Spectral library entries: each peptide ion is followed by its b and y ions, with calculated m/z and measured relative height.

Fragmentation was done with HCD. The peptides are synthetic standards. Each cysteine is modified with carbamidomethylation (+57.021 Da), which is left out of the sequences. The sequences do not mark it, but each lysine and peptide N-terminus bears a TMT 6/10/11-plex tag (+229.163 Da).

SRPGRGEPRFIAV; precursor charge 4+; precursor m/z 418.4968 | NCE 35
118.086:799 [y1]
189.123:360 [y2]
237.155:719 [b2²⁺]
261.831:160 [b5³⁺]
280.838:120 [b6³⁺]
314.192:80 [b4²⁺]
317.202:120 [b1]
323.852:999 [b7³⁺]
356.203:120 [b8³⁺]
392.243:40 [b5²⁺]
408.237:959 [b9³⁺]
420.754:80 [b6²⁺]
452.262:400 [y12³⁺]
457.260:759 [b10³⁺]
485.275:320 [b7²⁺]
494.955:519 [b11³⁺]
518.634:320 [b12³⁺]
533.801:80 [b8²⁺]
551.312:80 [y10²⁺]
599.838:400 [y11²⁺]
677.889:40 [y12²⁺]
702.430:360 [y6]

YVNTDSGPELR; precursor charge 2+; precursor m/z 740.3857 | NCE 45
175.119:999 [y1]
288.203:929 [y2]
393.234:779 [b1]
417.246:10 [y3]
437.717:30 [y8²⁺]
492.302:260 [b2]
514.298:70 [y4]
571.320:80 [y5]
606.345:160 [b3]
658.352:519 [y6]
707.393:50 [b4]
773.379:30 [y7]
822.419:160 [b5]
874.427:20 [y8]
909.452:50 [b6]
966.473:90 [b7]
988.469:30 [y9]
1087.538:30 [y10]

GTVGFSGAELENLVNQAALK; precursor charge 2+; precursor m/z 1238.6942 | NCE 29
287.192:69 [b1]
376.276:999 [y1]
388.239:218 [b2]
487.308:459 [b3]
489.360:551 [y2]
544.329:241 [b4]
560.397:609 [y3]
631.434:448 [y4]
691.398:448 [b5]
759.493:264 [y5]
778.430:333 [b6]
835.451:149 [b7]
873.536:792 [y6]
906.488:299 [b8]
972.604:379 [y7]
995.544:23 [y17²⁺]
1035.531:517 [b9]
1045.078:11 [y18²⁺]
1085.688:184 [y8]
1095.602:23 [y19²⁺]
1148.615:333 [b10]
1199.731:413 [y9]
1277.657:425 [b11]
1328.774:276 [y10]
1391.700:276 [b12]
1441.858:287 [y11]
1504.785:356 [b13]
1570.900:172 [y12]
1603.853:448 [b14]
1641.937:80 [y13]
1698.959:184 [y14]
1717.896:149 [b15]
1785.991:207 [y15]
1845.954:138 [b16]
1916.992:161 [b17]
1933.059:46 [y16]
1988.029:184 [b18]
1990.081:207 [y17]

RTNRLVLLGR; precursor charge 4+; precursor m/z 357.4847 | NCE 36
175.119:645 [y1]
193.639:89 [b1²⁺]
232.140:683 [y2]
244.163:63 [b2²⁺]
253.159:341 [b4³⁺]
290.854:76 [b5³⁺]
301.185:89 [b3²⁺]
323.877:63 [b6³⁺]
345.224:999 [y3]
361.571:51 [b7³⁺]
379.235:126 [b4²⁺]
435.777:114 [b5²⁺]
458.309:645 [y4]
470.806:51 [y8²⁺]
485.311:101 [b6²⁺]
521.330:126 [y9²⁺]
541.853:76 [b7²⁺]
557.377:266 [y5]
601.362:164 [b3]
670.461:139 [y6]

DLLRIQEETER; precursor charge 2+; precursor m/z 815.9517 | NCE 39
175.119:999 [y1]
304.162:120 [y2]
345.197:849 [b1]
405.209:230 [y3]
458.281:539 [b2]
484.808:20 [b6²⁺]
534.252:130 [y4]
549.329:30 [b7²⁺]
571.365:290 [b3]
587.315:20 [y9²⁺]
613.851:40 [b8²⁺]
643.857:200 [y10²⁺]
663.294:60 [y5]
727.466:70 [b4]
728.896:20 [b10²⁺]
791.353:90 [y6]
840.550:50 [b5]
904.437:160 [y7]
968.609:10 [b6]
1097.652:30 [b7]
1173.622:20 [y9]
1226.694:90 [b8]